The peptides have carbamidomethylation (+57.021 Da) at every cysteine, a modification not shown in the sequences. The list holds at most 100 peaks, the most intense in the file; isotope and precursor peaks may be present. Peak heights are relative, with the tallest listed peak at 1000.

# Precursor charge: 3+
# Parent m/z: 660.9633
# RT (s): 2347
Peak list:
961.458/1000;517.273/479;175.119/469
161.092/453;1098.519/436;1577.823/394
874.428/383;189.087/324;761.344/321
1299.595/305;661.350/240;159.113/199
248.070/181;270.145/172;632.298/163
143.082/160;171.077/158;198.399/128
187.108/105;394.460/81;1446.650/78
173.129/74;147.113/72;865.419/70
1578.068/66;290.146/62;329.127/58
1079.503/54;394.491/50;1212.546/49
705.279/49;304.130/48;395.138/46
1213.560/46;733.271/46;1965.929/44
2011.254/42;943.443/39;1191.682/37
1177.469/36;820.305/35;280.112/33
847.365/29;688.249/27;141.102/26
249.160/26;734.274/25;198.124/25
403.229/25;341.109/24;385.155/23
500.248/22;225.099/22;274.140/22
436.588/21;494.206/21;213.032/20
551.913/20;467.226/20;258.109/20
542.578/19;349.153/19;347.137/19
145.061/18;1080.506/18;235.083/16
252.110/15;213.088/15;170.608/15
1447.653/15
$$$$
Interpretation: TSVSCFSNHSIEDNIDR
Match probability: 99%
Mods: only the fixed ones
Elemental formula: C80H125N25O32S
Explained intensity: 72%
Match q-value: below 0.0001
Protein: Caprin-1 (G4VEP8)
Residues: 331-347
Organism: Schistosoma mansoni
Stretches of unproven order: T1-S2, S4-C5, S7-N8
Assignments: int(SV-CO) 159.113, a2 161.092, b2-H2O 171.077, y1 175.119, int(SV) 187.108, b2 189.087, int(HS) 225.099, int(SC) 248.070, int(NH) 252.110, b3-H2O 270.145, int(SVS) 274.140, y2 290.146, int(VSC-H2O) 329.127, int(VSC) 347.137, int(FSN) 349.153, int(SCF) 395.138, y3 403.229, int(HSIE) 467.226, int(VSCF) 494.206, y4-NH3 500.248, y4 517.273, y5 632.298, y6 761.344, y14++ 847.365, y7 874.428, y8-H2O 943.443, y8 961.458, y9 1098.519, y11 1299.595, y12 1446.650, y12 M+1 1447.653

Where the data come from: The sample comes from Schistosoma mansoni. Recorded for this sample: material: esophageal fragment; time: adult, 45 days after mouse infection. The peptides result from digestion with trypsin.